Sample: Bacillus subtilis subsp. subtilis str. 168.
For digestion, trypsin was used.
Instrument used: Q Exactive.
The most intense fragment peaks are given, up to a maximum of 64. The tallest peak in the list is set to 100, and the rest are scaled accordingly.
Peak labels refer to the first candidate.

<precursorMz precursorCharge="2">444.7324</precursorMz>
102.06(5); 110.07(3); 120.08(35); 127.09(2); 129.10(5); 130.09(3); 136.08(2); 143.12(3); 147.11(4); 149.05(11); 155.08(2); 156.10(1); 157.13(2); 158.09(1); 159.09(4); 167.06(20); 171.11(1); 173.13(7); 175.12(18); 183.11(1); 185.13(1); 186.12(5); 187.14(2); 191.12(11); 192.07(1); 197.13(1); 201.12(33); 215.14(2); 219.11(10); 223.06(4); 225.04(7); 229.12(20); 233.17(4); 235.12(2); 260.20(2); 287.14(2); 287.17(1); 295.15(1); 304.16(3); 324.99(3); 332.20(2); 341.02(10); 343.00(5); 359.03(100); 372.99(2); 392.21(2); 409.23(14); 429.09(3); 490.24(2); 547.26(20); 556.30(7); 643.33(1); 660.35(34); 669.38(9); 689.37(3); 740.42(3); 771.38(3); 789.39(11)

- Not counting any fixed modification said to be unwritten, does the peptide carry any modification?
  No, none to report.

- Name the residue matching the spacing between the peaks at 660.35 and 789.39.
  Delta = 129.04; match: glutamate (E) (residue mass 129.04).

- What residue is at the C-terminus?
  Arginine [R].

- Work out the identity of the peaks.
  175.12: y1 +R
304.16: y2 +E
490.24: y3 +W
547.26: y4 +G
660.35: y5 +L
789.39: y6 +E
229.12: b2 +VE
158.09: y1-NH3
287.14: y2-NH3
771.38: y6-H2O
201.12: a2
102.06: immonium E
159.09: immonium W

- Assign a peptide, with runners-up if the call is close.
  VELGWER (confidence 0.99)